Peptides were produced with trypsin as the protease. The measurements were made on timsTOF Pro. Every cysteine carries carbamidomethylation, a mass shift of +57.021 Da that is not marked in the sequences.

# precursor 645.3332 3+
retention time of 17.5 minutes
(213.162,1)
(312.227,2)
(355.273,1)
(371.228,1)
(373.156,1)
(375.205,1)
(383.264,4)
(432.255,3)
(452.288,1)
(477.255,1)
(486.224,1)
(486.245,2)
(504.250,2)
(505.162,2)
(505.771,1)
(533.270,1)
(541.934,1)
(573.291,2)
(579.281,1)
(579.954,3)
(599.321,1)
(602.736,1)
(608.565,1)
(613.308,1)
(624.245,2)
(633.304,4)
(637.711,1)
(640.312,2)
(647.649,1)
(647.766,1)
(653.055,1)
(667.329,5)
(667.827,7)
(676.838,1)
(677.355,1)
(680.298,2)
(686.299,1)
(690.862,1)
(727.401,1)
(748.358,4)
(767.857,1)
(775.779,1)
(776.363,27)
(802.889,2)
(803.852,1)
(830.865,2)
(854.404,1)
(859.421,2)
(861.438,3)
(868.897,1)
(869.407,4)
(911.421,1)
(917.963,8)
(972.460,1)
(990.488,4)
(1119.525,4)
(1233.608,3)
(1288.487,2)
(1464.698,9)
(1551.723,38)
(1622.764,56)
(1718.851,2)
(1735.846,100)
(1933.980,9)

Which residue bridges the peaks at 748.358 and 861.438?
Subtraction gives 113.080, which matches the residue mass of leucine or isoleucine (L/I) (113.084).

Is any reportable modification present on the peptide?
Modifications to report: none.

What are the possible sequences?
* VVIASMTIEEINSDREK, 0.99

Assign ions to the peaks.
432.255 y3; 748.358 y6; 861.438 y7; 990.488 y8; 1119.525 y9; 667.329 y11++; 1464.698 y12; 1551.723 y13; 776.363 y13++; 1622.764 y14; 1735.846 y15; 917.963 y16++; 312.227 b3; 383.264 b4; 972.460 y8-H2O; 767.857 y13-NH3++; 802.889 y14-H2O++; 859.421 y15-H2O++; 452.288 b5-H2O; 1933.980 precursor; 371.228 int. VIAS; 667.827 y11++ isotope

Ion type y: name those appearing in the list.
y3, y6, y7, y8, y9, y11, y12, y13, y14, y15 and y16.

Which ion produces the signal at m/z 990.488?
mz=990.488; ion=y8; description=the last 8 residues (EINSDREK), charge 1+

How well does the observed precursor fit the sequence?
From the calculated m/z, 645.3348, an error of -2.5 ppm follows.

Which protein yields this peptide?
Band 7 protein (Amuc_0578, B2UPD8), residues 134 to 150.